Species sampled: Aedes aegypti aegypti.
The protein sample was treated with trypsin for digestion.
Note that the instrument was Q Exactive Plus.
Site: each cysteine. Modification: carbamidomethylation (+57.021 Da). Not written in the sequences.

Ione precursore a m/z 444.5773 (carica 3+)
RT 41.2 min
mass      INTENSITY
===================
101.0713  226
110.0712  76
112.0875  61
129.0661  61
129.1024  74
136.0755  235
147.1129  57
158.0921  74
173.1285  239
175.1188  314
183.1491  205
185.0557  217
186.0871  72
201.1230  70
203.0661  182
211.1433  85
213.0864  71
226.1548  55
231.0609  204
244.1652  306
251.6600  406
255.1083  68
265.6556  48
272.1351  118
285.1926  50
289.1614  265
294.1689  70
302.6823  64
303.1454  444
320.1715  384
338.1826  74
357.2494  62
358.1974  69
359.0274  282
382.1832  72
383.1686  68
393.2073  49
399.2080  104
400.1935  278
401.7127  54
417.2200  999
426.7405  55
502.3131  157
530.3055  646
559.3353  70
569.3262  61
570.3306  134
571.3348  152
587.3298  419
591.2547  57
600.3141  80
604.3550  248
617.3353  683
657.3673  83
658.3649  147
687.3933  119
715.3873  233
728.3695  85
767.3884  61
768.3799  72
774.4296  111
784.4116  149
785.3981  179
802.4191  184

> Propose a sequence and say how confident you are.
YRPLGQSLQNR
Est. probability: 99%

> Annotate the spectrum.
| m/z | ion |
|---|---|
| 175.1188 | y1 |
| 289.1614 | y2 |
| 617.3353 | y5 |
| 320.1715 | b2 |
| 417.2200 | b3 |
| 530.3055 | b4 |
| 265.6556 | b4++ |
| 587.3298 | b5 |
| 294.1689 | b5++ |
| 715.3873 | b6 |
| 358.1974 | b6++ |
| 802.4191 | b7 |
| 401.7127 | b7++ |
| 158.0921 | y1-NH3 |
| 272.1351 | y2-NH3 |
| 399.2080 | y3-H2O |
| 600.3141 | y5-NH3 |
| 728.3695 | y6-NH3 |
| 303.1454 | b2-NH3 |
| 400.1935 | b3-NH3 |
| 784.4116 | b7-H2O |
| 785.3981 | b7-NH3 |
| 502.3131 | a4 |
| 559.3353 | a5 |
| 687.3933 | a6 |
| 774.4296 | a7 |
| 173.1285 | int(SL-CO) |
| 183.1491 | int(PL-CO) |
| 186.0871 | int(GQ) |
| 201.1230 | int(SL) |
| 211.1433 | int(PL) |
| 101.0713 | Imm-Q |
| 112.0875 | Imm-R-NH3 |
| 136.0755 | Imm-Y |

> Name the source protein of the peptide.
Tyrosinase copper-binding domain-containing protein (5578064, A0A1S4FZE7), residues 61 to 71; it is shared, with other genes numbering 3.